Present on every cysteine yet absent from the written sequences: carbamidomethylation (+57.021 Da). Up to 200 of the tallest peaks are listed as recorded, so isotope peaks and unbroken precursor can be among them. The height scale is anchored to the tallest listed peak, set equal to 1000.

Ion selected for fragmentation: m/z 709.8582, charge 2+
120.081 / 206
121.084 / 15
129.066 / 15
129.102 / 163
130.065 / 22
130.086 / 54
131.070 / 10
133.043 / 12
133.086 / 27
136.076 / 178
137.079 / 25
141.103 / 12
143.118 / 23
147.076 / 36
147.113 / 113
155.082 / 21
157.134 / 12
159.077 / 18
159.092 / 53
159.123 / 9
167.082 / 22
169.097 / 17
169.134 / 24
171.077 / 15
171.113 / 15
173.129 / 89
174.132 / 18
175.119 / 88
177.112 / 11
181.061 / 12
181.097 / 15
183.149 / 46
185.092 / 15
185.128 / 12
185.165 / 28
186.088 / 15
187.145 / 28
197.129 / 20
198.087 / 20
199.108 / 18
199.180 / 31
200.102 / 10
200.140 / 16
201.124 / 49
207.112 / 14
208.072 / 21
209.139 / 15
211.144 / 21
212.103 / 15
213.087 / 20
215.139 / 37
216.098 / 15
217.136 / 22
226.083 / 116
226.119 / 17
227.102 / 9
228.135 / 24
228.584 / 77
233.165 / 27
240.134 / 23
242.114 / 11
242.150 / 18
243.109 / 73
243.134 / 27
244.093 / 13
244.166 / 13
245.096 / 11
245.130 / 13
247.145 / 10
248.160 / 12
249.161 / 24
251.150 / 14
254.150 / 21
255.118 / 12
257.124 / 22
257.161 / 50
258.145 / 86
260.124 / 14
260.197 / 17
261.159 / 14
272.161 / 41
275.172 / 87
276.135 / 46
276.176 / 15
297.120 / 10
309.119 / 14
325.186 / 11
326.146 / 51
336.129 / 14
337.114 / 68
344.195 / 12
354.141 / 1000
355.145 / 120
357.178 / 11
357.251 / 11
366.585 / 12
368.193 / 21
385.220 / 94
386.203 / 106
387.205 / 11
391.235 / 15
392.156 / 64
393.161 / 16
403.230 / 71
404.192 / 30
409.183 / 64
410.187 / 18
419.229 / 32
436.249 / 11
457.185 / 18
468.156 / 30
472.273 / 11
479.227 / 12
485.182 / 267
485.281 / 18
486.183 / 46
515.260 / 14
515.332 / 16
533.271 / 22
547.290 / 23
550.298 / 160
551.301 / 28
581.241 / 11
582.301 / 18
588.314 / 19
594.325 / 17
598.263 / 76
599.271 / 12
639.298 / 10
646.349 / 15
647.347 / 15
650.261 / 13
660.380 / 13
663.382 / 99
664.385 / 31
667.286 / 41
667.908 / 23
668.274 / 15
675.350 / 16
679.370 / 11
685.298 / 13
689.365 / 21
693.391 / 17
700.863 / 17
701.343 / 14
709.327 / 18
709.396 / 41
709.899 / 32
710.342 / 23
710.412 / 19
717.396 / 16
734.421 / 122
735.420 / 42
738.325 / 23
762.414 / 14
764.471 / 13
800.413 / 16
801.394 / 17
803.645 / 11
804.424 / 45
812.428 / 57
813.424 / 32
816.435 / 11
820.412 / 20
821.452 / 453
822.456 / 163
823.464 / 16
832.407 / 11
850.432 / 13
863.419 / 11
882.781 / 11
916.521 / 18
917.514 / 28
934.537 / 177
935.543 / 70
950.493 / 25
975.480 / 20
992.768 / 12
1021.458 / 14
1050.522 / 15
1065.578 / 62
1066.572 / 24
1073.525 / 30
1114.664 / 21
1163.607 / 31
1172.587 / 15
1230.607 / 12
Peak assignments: b3 = 354.14, y7 = 821.45, b4 = 485.18, F immonium = 120.08, y8 = 934.54, y1-H2O = 129.10, y7 isotope = 822.46, y4 = 550.30, y6 = 734.42, b3 isotope = 355.15, b2 = 226.08, y1 = 147.11, y3-NH3 = 386.20, y5 = 663.38, y3-H2O = 385.22, internal-LS-CO = 173.13, y2 = 275.17, y2-NH3 = 258.15, b5 = 598.26, internal-NQ = 243.11, y3 = 403.23, y8 isotope = 935.54, b3-NH3 = 337.11, y9 = 1065.58, y1-NH3 = 130.09, a3 = 326.15, y2-H2O = 257.16, internal-LS = 201.12, b4 isotope = 486.18, internal-FQ = 276.14, y7-NH3 = 804.42, y6 isotope = 735.42, internal-LSA = 272.16, b6-H2O = 667.29, internal-SALF = 419.23, y5 isotope = 664.39, internal-FQQ = 404.19, b4-NH3 = 468.16, y8-NH3 = 917.51, y4 isotope = 551.30, internal-LF-CO = 233.17, y9 isotope = 1066.57, b7-H2O = 738.33, y4-NH3 = 533.27, internal-QQ = 257.12, internal-LSA-H2O = 254.15, b2-H2O = 208.07, a2 = 198.09, y10-H2O^2+ = 588.31, a4 = 457.19, internal-SA = 159.08, internal-LS-CO isotope = 174.13, y8-H2O = 916.52, y7 2nd isotope = 823.46, y6-NH3 = 717.40, y2 isotope = 276.18, F immonium isotope = 121.08, b6-NH3 = 668.27, parent-NH3^2+ = 701.34, b3-H2O = 336.13, internal-LF = 261.16, b6 = 685.30, b5 isotope = 599.27, internal-AL = 185.13, internal-AL-CO = 157.13, y3-NH3 isotope = 387.21, b5-NH3 = 581.24
Hits:
#1 [Gln->pyro-Glu]-QNQMLSALFQQK (99%)
Formula: C62H99N17O19S
Calculated monoisotopic mass: 1417.7024 Da
Explained intensity: 67%
Protein: Nck-associated protein 5-like (NCKAP5L, Q9HCH0)
Protein positions: 96-107
Taxon: Homo sapiens
Observed mass: 1417.702 Da

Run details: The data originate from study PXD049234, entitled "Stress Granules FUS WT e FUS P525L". Sample: Homo sapiens. Sample conditions: material: stress granule immunoprecipitate; genotype: FUS wild type; treatment: anti-GFP pull-down (GFP-G3BP1); stress: sodium arsenite 0.5 mM. The proteins had been digested by trypsin. Fragment spectra were generated by HCD and measured on Orbitrap Exploris 480.